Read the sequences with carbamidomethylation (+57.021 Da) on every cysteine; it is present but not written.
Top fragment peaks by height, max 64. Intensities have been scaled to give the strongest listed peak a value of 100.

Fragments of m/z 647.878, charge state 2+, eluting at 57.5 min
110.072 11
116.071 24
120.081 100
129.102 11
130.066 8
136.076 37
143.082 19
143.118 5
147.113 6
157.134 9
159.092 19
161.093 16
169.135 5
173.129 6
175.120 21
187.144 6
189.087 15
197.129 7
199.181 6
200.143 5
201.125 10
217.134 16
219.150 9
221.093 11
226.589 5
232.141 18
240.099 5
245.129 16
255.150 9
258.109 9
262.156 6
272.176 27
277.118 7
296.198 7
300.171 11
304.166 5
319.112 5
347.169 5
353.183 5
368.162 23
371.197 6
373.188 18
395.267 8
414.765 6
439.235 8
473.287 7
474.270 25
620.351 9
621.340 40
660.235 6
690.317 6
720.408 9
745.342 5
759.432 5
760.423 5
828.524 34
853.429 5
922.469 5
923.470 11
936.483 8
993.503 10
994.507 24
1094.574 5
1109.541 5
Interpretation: YGFVPVVVISSK (prob. 0.90)
Mods: none
Formula: C63H99N13O16
Share of listed intensity explained: 30%
Observed mass: 1293.741 Da
Order taken from the database: Y1-G2, P5-S11
Matched peaks:
120.081  imm(F)
136.076  imm(Y)
828.524  y8
368.162  b3
221.093  b2
129.102  y1-H2O
395.267  int(VPVV)
296.198  int(VPV)
147.113  y1
414.765  y8 2+
304.166  int(GFV)

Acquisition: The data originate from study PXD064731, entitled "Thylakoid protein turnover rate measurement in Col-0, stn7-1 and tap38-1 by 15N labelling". Organism(s): Arabidopsis thaliana. Recorded for this sample: strain: Col-0; genotype: wild type; treatment: 15N metabolic labelling. The protease used was trypsin. MS instrument: Orbitrap Exploris 240 | fragmentation: HCD.